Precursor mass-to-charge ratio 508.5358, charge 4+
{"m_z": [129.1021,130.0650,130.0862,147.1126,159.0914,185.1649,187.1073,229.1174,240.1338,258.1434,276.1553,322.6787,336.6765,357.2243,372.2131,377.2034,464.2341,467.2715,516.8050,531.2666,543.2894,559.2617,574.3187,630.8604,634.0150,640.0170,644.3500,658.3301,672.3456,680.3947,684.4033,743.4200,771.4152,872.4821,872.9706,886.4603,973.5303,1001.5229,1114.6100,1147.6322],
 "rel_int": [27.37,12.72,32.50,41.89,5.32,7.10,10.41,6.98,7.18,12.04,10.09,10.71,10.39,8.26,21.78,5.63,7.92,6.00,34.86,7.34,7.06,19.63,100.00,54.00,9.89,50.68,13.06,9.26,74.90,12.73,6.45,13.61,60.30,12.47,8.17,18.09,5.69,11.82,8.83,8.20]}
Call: LSRWEVIDVVRTLSTEK
How sure: 0.99
Alternative assignments: n/a
Theoretical neutral mass: 2030.1160 Da
Error: -1.0 ppm
Intensity explained: 78%
Bond coverage: 11 of 16
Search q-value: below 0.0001
Species: Trichoplusia ni
Observed mass: 2030.114 Da
Fragment annotation:
y10++	574.3187
b5+	672.3456
b6+	771.4152
y11++	630.8604
y16+++	640.0170
y1+	147.1126
y9++	516.8050
y1-NH3+	130.0862
y1-H2O+	129.1021
internal SRWE	559.2617
a6+	743.4200
a5+	644.3500
y12++	680.3947
y2-H2O+	258.1434
b5++	336.6765
y2+	276.1553
b3+	357.2243
y10+	1147.6322
y4+	464.2341
internal EV	229.1174
y8++	467.2715
y3+	377.2034
W immonium	159.0914

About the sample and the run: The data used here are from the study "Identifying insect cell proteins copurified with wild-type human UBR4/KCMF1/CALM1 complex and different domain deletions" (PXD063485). The material is from Trichoplusia ni. Experimental condition: strain: High Five cells; material: purified recombinant human UBR4/KCMF1/CALM1 complex with copurified insect proteins; extract: HisTrap affinity and size-exclusion purification. The digest was prepared with trypsin. Acquired on Orbitrap Exploris 480 with HCD.